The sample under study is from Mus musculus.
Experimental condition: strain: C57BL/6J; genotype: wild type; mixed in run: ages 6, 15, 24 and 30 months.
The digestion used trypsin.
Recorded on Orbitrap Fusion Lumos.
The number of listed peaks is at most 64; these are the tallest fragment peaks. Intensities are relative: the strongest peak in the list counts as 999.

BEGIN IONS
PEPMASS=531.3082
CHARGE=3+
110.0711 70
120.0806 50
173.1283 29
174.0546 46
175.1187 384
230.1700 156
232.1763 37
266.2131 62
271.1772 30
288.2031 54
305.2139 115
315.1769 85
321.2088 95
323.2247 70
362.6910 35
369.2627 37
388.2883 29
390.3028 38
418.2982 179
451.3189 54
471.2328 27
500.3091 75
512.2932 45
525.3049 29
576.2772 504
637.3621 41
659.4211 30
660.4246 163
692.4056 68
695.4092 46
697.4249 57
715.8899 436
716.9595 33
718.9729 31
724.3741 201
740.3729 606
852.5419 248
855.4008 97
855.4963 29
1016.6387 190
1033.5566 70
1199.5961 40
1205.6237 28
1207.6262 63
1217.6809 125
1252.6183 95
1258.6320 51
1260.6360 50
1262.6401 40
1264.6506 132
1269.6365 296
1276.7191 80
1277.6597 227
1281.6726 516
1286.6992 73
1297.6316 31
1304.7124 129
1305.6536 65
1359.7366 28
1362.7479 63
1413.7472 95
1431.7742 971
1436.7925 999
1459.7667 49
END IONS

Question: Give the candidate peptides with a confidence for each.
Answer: (tmtpro)-K(tmtpro)DFW(diox)SIR, probability 0.90

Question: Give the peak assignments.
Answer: 175.1187 [y1]; 288.2031 [y2]; 740.3729 [y5]; 855.4008 [y6]; 369.2627 [b1 2+]; 852.5419 [b2]; 500.3091 [b3 2+]; 1217.6809 [b4]; 1304.7124 [b5]; 271.1772 [y2-NH3]; 576.2772 [y4-NH3]; 1286.6992 [b5-H2O]; 1276.7191 [a5]; 525.3049 [precursor-H2O 3+]; 120.0806 [imm(F)]; 305.2139 [cleaved tag]

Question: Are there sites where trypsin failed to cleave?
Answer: Missed sites: 1, after K1.

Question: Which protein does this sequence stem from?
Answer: Agrin (Agrn, A2ASQ1), residues 1068 to 1074.

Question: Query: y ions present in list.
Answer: y1, y2, y5 and y6.

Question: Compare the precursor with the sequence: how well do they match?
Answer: The error is +0.8 ppm relative to the theoretical m/z of 531.3078.